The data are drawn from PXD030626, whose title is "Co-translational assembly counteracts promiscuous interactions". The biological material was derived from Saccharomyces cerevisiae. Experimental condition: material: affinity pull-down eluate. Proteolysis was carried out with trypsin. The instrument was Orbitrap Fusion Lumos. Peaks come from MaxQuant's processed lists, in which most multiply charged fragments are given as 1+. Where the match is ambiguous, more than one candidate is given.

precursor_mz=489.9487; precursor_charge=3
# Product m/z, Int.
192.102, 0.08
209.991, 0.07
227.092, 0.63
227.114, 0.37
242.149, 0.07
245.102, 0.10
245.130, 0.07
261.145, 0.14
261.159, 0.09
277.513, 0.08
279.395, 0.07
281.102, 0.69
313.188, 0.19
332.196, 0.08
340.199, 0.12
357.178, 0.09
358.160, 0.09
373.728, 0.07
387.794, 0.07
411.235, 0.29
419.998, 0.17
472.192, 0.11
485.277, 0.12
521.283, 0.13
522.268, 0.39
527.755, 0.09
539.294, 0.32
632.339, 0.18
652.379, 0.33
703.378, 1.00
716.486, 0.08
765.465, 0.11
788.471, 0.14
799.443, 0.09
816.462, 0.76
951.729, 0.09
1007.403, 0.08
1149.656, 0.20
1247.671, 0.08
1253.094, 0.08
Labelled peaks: y2 227.11 | int IQ 242.15 | int IF 261.16 | int IQA 313.19 | int IFA 332.20 | y3 340.20 | int NEI 357.18 | y4 411.24 | b4 485.28 | y5-NH3 522.27 | y5 539.29 | b5 632.34 | y6 652.38 | b6 703.38 | y7 765.47 | a7 788.47 | b7-NH3 799.44 | b7 816.46
What it could be:
#1 KNEIFAIIQALAH (almost certain)
Elemental formula: C68H110N18O18
Monoisotopic mass: 1466.8245 Da
Bonds covered: 8 of 12
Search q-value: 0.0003
Source protein: ARF guanine-nucleotide exchange factor 2 (GEA2, P39993)
Residues: 1284-1296
Taxon: Saccharomyces cerevisiae
Cleavage: one end was not made by the enzyme
Stretches of unproven order: K1-I4, A12-H13